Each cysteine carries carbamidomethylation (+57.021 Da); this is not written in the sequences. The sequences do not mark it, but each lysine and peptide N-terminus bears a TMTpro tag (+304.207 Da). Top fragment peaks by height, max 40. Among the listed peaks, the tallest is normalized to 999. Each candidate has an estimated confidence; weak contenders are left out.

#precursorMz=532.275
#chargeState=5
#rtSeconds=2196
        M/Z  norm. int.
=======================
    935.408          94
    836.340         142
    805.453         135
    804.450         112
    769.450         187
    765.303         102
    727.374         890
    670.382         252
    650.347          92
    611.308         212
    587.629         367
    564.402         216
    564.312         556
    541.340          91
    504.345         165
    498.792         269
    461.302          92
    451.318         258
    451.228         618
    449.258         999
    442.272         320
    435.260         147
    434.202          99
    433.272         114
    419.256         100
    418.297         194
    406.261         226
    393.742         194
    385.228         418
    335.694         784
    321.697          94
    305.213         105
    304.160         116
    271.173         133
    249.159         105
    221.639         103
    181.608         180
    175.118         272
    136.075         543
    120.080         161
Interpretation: HVEVQVFGDHHGNAVYLFER - secure
Formula: C115[13C]7H178N32[15N]2O33 | Calculated monoisotopic mass: 2656.3471 Da | Share of listed intensity explained: 73% | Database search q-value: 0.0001 | Taxon: Homo sapiens | Measured neutral mass: 2656.339 Da | Order not fixed by the main ion series: F7-N13
Fragment matches: {"449.26": "b5++", "727.37": "y5", "335.69": "b3++", "451.23": "y3", "564.31": "y4", "136.08": "immonium Y", "385.23": "b4++", "587.63": "b13+++", "442.27": "b1", "175.12": "y1", "498.79": "b6++", "670.38": "b3", "611.31": "b14+++", "769.45": "b4", "120.08": "immonium F", "271.17": "b2++", "304.16": "y2", "305.21": "whole tag", "221.64": "b1++", "434.20": "y3-NH3", "541.34": "b2"}

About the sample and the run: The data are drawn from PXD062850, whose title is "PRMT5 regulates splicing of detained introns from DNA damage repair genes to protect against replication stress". The sample under study is from Homo sapiens. The study asks why Merkel cell carcinoma cells are sensitive to PRMT5 inhibition. Cells were treated with a PRMT5 inhibitor for 4, 8 or 12 days and profiled by multiplexed TMT proteomics, alongside CRISPR screening and transcriptome analysis of detained intron splicing. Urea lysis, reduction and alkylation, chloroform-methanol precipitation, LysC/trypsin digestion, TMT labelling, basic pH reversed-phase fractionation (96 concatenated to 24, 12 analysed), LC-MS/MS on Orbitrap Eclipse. Recorded for this sample: material: Merkel cell carcinoma cells. The digest was prepared with trypsin. The instrument in this experiment was Orbitrap Eclipse; ions were fragmented by HCD.